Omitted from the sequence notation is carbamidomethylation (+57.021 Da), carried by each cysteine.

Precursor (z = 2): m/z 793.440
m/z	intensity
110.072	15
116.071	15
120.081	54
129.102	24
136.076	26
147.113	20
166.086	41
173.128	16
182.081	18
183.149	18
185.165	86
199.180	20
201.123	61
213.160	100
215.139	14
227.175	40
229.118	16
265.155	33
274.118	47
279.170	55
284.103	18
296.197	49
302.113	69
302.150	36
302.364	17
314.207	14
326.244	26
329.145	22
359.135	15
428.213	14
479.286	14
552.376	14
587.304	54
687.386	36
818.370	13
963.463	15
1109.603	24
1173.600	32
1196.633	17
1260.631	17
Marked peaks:
y1-H2O: 129.102
y1: 147.113
a2: 185.165
y2-NH3: 201.123
b2: 213.160
y3-NH3: 314.207
b3: 326.244
y10^2: 587.304
y6: 687.386
y8: 963.463
y10-CH4SO: 1109.603
y10: 1173.600
y11-CH4SO: 1196.633
y11: 1260.631
Shortlist: {"VIISPLEM(+15.99)PMQLAK": "90%"}
Modified residues: oxidation on M8
Chemical formula: C71H124N16O20S2
Monoisotopic mass: 1584.8619 Da
Explained intensity: 43%

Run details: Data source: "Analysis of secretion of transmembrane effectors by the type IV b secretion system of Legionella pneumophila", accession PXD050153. The origin of the sample is Legionella pneumophila. The peptides come from proteins digested with trypsin. Fragment spectra were generated by HCD and measured on Q Exactive.